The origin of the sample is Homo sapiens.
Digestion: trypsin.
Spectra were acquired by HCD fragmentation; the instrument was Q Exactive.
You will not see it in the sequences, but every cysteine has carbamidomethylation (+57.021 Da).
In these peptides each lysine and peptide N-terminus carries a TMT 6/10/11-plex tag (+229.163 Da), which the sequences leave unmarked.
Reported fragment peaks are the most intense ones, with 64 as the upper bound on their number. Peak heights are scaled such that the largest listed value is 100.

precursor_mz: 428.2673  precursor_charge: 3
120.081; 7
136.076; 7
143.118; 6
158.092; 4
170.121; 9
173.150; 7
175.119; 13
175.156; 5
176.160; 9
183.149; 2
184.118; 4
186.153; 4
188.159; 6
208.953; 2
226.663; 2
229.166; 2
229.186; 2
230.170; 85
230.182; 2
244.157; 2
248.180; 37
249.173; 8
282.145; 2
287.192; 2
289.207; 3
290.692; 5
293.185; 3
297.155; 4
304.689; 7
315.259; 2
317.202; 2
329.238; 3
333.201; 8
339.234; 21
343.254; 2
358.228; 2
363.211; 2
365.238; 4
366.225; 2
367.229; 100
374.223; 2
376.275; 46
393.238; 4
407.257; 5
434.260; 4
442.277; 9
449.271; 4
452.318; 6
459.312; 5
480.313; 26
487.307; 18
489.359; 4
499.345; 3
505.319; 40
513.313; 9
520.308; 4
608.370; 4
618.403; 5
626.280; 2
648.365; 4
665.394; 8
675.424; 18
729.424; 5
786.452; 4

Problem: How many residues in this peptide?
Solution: The peptide is 7 residues long.

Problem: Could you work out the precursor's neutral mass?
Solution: 1281.780 Da, found by subtracting 1.00728 from the m/z and multiplying the difference by 3.

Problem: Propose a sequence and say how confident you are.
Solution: HIQGLEK
Conf.: confident, 99%
Next best: none found

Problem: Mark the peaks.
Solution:
184.12	b_1++
230.17	cleaved tag
244.16	y_2-H2O++
304.69	b_3++
333.20	b_4++
339.23	a_1+
367.23	b_1+
376.28	y_1+
393.24	y_5-H2O++
452.32	a_2+
480.31	b_2+
487.31	y_2-H2O+
505.32	y_2+
608.37	b_3+
618.40	y_3+
648.37	b_4-NH3+
665.39	b_4+
675.42	y_4+
786.45	y_5-NH3+

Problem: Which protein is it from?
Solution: Eukaryotic translation initiation factor 2D (EIF2D, P41214), residues 570 to 576.

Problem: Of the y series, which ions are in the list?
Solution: y1, y2, y3 and y4.

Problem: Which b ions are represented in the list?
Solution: b1, b2, b3 and b4.